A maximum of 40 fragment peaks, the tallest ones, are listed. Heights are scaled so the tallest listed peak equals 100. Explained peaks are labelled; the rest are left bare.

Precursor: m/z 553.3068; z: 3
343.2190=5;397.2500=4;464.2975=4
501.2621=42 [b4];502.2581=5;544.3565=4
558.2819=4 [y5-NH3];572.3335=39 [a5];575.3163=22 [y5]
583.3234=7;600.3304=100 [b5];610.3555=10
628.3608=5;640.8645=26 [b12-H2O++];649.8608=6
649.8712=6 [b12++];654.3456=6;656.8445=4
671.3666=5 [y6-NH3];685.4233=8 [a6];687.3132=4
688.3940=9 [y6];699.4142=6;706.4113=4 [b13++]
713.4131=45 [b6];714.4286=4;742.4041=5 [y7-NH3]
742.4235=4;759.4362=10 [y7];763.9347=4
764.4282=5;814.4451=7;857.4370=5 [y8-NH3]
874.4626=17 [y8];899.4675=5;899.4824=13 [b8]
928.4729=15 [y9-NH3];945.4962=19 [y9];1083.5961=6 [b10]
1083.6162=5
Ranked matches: {"VRMNVLADALKSINN": "99%"}
Modified residues: none
Monoisotopic mass: 1656.8981 Da
Share of listed intensity explained: 79%
Backbone bonds with an ion: 9 of 14
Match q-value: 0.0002
From protein: Small ribosomal subunit protein uS8 (Rps15a, P62245)

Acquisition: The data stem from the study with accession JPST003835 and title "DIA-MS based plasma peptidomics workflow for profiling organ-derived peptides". The sample comes from Mus musculus. Undigested sample; no protease applied. Note that the instrument was timsTOF HT.